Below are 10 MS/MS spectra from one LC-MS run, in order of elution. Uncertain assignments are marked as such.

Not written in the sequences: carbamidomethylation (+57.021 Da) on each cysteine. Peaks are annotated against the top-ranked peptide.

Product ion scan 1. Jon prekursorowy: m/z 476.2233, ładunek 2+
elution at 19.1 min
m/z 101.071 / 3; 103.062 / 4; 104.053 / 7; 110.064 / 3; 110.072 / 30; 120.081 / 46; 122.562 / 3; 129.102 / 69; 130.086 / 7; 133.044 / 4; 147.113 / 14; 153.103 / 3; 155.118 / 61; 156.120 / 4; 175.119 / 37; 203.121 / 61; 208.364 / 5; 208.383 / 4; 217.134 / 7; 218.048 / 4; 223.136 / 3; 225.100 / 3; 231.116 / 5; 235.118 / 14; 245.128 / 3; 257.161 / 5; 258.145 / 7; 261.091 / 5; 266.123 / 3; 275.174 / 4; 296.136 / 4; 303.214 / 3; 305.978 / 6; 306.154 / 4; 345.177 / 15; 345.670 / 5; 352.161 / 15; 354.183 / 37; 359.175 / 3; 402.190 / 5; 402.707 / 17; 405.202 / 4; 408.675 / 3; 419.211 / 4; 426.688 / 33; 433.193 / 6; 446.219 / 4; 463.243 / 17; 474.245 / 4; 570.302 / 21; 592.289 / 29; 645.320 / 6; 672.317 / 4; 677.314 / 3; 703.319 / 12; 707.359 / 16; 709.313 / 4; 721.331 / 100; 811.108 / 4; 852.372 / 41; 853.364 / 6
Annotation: 175.119 -> y1 +R, 303.214 -> y2 +K, 463.243 -> y3 +C, 592.289 -> y4 +E, 721.331 -> y5 +E, 852.372 -> y6 +M, 426.688 -> y6 2+, 231.116 -> b2 +VM, 446.219 -> y3-NH3, 703.319 -> y5-H2O, 352.161 -> y5-H2O 2+, 203.121 -> a2, 261.091 -> ME internal, 104.053 -> Imm-M, 133.044 -> Imm-C(cam)
ID: VMEECKR
Chance of being right: 99%
Formula: C37H66N12O13S2 | Intensity explained: 43%

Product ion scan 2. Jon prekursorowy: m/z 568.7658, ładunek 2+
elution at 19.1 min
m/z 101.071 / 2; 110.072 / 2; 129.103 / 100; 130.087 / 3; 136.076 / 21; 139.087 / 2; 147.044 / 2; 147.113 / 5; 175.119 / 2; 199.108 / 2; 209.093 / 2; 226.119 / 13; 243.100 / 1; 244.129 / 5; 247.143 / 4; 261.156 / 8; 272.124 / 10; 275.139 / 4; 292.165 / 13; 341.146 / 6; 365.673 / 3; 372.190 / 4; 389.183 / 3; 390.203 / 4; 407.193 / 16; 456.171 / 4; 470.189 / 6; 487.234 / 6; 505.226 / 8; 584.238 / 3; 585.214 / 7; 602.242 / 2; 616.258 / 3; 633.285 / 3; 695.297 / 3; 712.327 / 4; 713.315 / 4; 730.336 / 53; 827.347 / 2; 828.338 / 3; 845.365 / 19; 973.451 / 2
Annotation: 147.113 -> y1 +K, 261.156 -> y2 +N, 390.203 -> y3 +E, 505.226 -> y4 +D, 633.285 -> y5 +Q, 730.336 -> y6 +P, 365.673 -> y6 2+, 845.365 -> y7 +D, 973.451 -> y8 +K, 487.234 -> y8 2+, 292.165 -> b2 +YK, 407.193 -> b3 +D, 129.103 -> y1-H2O, 130.087 -> y1-NH3, 244.129 -> y2-NH3, 372.190 -> y3-H2O, 616.258 -> y5-NH3, 712.327 -> y6-H2O, 713.315 -> y6-NH3, 827.347 -> y7-H2O, 828.338 -> y7-NH3, 275.139 -> b2-NH3, 389.183 -> b3-H2O, 226.119 -> PQ internal, 341.146 -> DPQ internal, 456.171 -> DPQD internal, 470.189 -> PQDE internal, 101.071 -> Imm-Q, 136.076 -> Imm-Y
ID: YKDPQDENK
Chance of being right: 99%
Formula: C48H73N13O19 | Intensity explained: 89%

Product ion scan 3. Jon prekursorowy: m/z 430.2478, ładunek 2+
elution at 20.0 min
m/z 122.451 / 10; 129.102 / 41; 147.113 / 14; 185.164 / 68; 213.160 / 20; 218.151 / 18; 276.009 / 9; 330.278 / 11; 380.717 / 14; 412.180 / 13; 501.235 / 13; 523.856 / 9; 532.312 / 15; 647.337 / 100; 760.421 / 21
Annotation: 147.113 -> y1 +K, 218.151 -> y2 +A, 532.312 -> y5 +GKE, 647.337 -> y6 +D, 760.421 -> y7 +L, 380.717 -> y7 2+, 213.160 -> b2 +VL, 129.102 -> y1-H2O, 185.164 -> a2
ID: VLDGKEAK
Chance of being right: 99%
Formula: C37H66N10O13 | Intensity explained: 83%

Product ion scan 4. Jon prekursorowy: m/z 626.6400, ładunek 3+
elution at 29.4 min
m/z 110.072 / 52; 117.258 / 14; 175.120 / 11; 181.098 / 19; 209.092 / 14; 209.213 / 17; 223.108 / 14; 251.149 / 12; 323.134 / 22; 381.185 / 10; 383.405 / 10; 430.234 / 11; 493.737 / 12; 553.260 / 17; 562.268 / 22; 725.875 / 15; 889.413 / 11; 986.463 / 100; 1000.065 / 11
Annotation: 175.120 -> y1 +R, 889.413 -> y9, 986.463 -> y10 +P, 493.737 -> y10 2+, 562.268 -> y11 2+ +H, 725.875 -> y14 2+ +TIL, 553.260 -> y11-H2O 2+, 209.092 -> b2-H2O, 323.134 -> b3-H2O, 251.149 -> LH internal, 110.072 -> Imm-H
ID: EPNSTILHPNGGTEQGAR
Chance of being right: 90%
Formula: C77H124N26O29 | Intensity explained: 73%

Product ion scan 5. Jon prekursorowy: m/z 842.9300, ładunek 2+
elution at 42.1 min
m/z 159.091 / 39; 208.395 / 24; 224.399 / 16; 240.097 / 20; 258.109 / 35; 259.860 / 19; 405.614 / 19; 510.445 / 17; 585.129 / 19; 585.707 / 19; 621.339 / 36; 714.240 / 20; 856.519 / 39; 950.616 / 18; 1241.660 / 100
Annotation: 856.519 -> y7, 1241.660 -> y10 +PQC, 621.339 -> y10 2+, 258.109 -> b2 +EQ, 240.097 -> b2-H2O, 159.091 -> Imm-W
ID: EQWPQCPTIKEIR
Chance of being right: 90%
Formula: C74H117N21O22S | Intensity explained: 61%

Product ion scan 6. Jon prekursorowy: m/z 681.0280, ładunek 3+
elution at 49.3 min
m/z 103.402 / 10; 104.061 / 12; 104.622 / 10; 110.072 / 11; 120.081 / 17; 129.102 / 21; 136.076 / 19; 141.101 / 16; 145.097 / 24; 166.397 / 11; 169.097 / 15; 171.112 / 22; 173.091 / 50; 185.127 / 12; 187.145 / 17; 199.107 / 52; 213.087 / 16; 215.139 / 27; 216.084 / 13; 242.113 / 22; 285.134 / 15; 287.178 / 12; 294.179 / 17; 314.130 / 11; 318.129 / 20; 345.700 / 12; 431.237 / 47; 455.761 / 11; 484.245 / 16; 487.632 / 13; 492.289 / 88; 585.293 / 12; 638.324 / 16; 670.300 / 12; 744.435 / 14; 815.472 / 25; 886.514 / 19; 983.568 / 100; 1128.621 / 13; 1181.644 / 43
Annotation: 294.179 -> y2 +FK, 431.237 -> y3 +H, 744.435 -> y6 +TIV, 815.472 -> y7 +A, 886.514 -> y8 +A, 983.568 -> y9 +P, 492.289 -> y9 2+, 173.091 -> b2 +AT, 129.102 -> y1-H2O, 242.113 -> b3-H2O, 145.097 -> a2, 141.101 -> PA-CO internal, 169.097 -> PA internal, 171.112 -> PT-CO internal, 185.127 -> LA internal, 187.145 -> TL-CO internal, 199.107 -> PT internal, 213.087 -> DP internal, 215.139 -> TL internal, 285.134 -> HF internal, 314.130 -> DPT internal, 318.129 -> TSE internal, 110.072 -> Imm-H, 120.081 -> Imm-F
ID: ATSETLAADPTPAATIVHFK
Chance of being right: 90%
Formula: C91H145N23O30 | Intensity explained: 74%

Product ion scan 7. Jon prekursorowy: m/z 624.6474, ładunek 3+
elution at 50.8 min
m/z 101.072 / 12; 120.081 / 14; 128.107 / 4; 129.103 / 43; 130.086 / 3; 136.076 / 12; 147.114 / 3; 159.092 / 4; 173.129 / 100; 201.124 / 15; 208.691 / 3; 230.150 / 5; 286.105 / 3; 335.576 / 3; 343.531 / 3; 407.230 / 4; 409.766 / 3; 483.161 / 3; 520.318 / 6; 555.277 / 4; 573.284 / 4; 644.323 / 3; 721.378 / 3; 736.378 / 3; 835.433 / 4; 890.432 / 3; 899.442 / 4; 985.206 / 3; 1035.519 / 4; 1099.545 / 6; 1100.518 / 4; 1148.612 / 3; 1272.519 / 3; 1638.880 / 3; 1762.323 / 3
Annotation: 147.114 -> y1 +K, 407.230 -> y3 +M(+15.99)L, 520.318 -> y4 +L, 736.378 -> y6 +TD, 899.442 -> y7 +Y, 1099.545 -> y9 +AE, 721.378 -> y12 2+ +TKL, 201.124 -> b2 +TV, 129.103 -> y1-H2O, 130.086 -> y1-NH3, 1148.612 -> y10-CH4SO, 173.129 -> a2, 230.150 -> TK internal, 136.076 -> Imm-Y
ID: TVDDTKLAEYTDLM(+15.99)LK
Chance of being right: 99%
Formula: C81H134N18O30S | Intensity explained: 70%

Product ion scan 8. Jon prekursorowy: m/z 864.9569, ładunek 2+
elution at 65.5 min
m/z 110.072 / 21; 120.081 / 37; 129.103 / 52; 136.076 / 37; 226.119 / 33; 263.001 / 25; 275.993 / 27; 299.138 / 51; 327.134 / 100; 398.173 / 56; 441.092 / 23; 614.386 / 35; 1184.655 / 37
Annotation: 614.386 -> y6, 1184.655 -> y11, 327.134 -> b2 +YY, 398.173 -> b3 +A, 299.138 -> a2, 226.119 -> PQ internal, 120.081 -> Imm-F, 136.076 -> Imm-Y
ID: YYAFPQMITPLVTKG
Chance of being right: 90%
Formula: C83H125N17O21S | Intensity explained: 72%

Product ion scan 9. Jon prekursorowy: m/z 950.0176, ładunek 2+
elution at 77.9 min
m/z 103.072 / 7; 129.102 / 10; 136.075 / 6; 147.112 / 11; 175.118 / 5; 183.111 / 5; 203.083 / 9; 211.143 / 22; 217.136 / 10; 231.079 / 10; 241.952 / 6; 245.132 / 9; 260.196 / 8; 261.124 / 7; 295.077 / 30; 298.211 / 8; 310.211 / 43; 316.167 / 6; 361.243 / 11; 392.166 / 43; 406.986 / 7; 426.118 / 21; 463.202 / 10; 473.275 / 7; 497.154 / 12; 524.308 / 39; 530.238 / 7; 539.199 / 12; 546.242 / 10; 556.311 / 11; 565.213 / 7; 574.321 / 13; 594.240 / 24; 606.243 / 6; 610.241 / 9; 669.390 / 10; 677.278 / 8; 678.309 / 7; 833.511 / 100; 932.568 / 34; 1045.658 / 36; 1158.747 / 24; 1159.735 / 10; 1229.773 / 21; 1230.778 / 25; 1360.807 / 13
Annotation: 147.112 -> y1 +K, 260.196 -> y2 +I, 361.243 -> y3 +T, 524.308 -> y4 +Y, 833.511 -> y7 +PLV, 932.568 -> y8 +V, 1045.658 -> y9 +L, 1158.747 -> y10 +L, 1229.773 -> y11 +A, 1360.807 -> y12 +M, 245.132 -> b2 +ML, 392.166 -> b3 +M(+15.99), 539.199 -> b4 +M(+15.99), 129.102 -> y1-H2O, 606.243 -> b5-CH4SO, 677.278 -> b6-CH4SO, 217.136 -> a2, 203.083 -> MA internal, 211.143 -> PL internal, 261.124 -> LM(+15.99) internal, 295.077 -> M(+15.99)M(+15.99) internal, 298.211 -> ALL internal, 310.211 -> LVP internal, 316.167 -> MAL internal, 426.118 -> M(+15.99)M(+15.99)M internal, 463.202 -> M(+15.99)MAL internal, 473.275 -> PLVY internal, 497.154 -> M(+15.99)M(+15.99)MA internal, 574.321 -> PLVYT internal, 136.075 -> Imm-Y, 1230.778 -> y11 M+1
ID: MLM(+15.99)M(+15.99)MALLVPLVYTIK
Chance of being right: 70%
Alternative assignments: M(+15.99)LMM(+15.99)MALLVPLVYTIK, 25%
Too few site-determining ions to place the modification firmly.

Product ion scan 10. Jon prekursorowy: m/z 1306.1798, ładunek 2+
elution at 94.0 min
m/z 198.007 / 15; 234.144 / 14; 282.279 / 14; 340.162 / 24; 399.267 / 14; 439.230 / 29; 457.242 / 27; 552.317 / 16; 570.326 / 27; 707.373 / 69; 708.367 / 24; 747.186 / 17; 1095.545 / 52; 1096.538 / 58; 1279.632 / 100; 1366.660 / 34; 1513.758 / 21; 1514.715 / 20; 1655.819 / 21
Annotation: 234.144 -> y2 +SK, 707.373 -> y6, 1095.545 -> y10, 1279.632 -> y12 +PS, 1366.660 -> y13 +S, 1513.758 -> y14 +F, 1655.819 -> y16 +AA, 457.242 -> b6, 570.326 -> b7 +I, 340.162 -> b5-H2O, 439.230 -> b6-H2O, 552.317 -> b7-H2O
ID: GGGSVVIVSSIAAFSPSPGFSPYNVSK
Chance of being right: 90%
Formula: C119H183N29O37 | Intensity explained: 73%

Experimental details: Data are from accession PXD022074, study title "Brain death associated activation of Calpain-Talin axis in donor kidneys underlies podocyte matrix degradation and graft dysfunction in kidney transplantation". The sample material stems from Homo sapiens. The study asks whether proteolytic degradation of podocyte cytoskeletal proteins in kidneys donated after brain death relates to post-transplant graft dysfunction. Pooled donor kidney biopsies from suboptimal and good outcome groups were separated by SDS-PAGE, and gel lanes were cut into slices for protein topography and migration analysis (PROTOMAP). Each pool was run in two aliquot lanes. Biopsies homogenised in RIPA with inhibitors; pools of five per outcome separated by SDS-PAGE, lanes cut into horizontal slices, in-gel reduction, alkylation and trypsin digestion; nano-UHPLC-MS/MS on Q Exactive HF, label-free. Digestion: trypsin. Tandem mass spectra were obtained on Q Exactive HF.